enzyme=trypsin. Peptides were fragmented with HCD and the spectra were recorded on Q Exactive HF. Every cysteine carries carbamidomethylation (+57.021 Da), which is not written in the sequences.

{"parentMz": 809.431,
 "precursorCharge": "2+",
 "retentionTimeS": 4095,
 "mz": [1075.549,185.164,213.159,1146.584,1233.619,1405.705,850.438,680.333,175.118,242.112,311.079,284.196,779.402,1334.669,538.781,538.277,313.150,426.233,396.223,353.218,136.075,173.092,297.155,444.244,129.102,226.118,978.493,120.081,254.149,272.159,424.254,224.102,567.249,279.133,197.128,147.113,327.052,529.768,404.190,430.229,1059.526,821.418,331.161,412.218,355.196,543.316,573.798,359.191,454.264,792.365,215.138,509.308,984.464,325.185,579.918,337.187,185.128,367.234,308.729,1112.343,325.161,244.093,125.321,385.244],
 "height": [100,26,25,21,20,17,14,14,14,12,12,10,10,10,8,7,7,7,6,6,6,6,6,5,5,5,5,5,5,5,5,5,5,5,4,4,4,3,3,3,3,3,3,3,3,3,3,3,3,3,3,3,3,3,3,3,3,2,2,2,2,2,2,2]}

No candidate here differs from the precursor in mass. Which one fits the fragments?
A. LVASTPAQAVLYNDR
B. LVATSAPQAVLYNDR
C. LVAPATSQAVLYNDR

LVATSAPQAVLYNDR, option B.

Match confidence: almost certain
Identified fragments:
y1+: 175.118
y3+: 404.190
y4+: 567.249
y5+: 680.333
y6+: 779.402
y7+: 850.438
y8+: 978.493
y9+: 1075.549
y9++: 538.277
y10+: 1146.584
y10++: 573.798
y11+: 1233.619
y12+: 1334.669
y13+: 1405.705
b2+: 213.159
b3+: 284.196
b4+: 385.244
b6+: 543.316
y9-NH3++: 529.768
b4-H2O+: 367.234
b5-H2O+: 454.264
a2+: 185.164
int AT: 173.092
int PQ: 226.118
int VAT-H2O: 254.149
int VAT: 272.159
int APQ: 297.155
int ATSA: 331.161
int VATS: 359.191
int PQAV: 396.223
int PQAVL: 509.308
Imm-Y: 136.075
y9++ 13C: 538.781